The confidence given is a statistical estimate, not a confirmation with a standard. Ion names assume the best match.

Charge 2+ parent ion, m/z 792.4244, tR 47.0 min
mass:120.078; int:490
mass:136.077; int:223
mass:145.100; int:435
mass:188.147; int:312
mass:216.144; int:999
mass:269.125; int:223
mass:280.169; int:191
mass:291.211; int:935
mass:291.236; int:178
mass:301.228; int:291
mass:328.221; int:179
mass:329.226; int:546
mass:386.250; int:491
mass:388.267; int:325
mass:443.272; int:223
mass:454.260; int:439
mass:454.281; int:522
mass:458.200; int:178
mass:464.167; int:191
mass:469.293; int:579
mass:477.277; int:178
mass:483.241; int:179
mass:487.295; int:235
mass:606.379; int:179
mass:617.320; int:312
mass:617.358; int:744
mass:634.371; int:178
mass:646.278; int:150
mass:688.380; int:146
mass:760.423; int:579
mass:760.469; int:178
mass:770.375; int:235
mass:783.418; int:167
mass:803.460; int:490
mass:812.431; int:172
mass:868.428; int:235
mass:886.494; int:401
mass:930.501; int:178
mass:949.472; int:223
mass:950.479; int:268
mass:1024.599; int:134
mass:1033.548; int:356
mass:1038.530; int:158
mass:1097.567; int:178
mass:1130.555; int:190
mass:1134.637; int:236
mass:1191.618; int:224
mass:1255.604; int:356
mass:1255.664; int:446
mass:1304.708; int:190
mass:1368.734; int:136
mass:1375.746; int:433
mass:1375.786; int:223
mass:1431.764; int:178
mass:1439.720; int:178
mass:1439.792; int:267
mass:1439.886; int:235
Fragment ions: immonium F = 120.08, immonium Y = 136.08, a1 = 188.15, b1 = 216.14, y1 = 291.21, a2 = 301.23, b2 = 329.23, b3 = 386.25, y2 = 454.28, b4-H2O = 469.29, b4 = 487.30, b5 = 634.37, p-H2O++ = 783.42, b7 = 868.43, b8-H2O = 949.47, y6 = 950.48, b9 = 1130.56, y9 = 1255.60
Ranking:
#1 [iTRAQ4plex]-AIGTFM[Oxidation]SVYYK[iTRAQ4plex]: 99%
Calculated mass: 1582.8309 Da; Precursor error: +2.1 ppm; Matched intensity: 41%; From protein: Delta(24)-sterol reductase (DIM, Q39085); Protein's organism: Arabidopsis thaliana; Precursor neutral mass: 1582.834 Da

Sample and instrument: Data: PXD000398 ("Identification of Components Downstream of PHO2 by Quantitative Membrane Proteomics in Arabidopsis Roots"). Taxon: Arabidopsis thaliana. Conditions of this sample: material: root; fraction: SCX fraction 48. Cleavage enzyme: trypsin. Instrument for these spectra: TripleTOF 5600.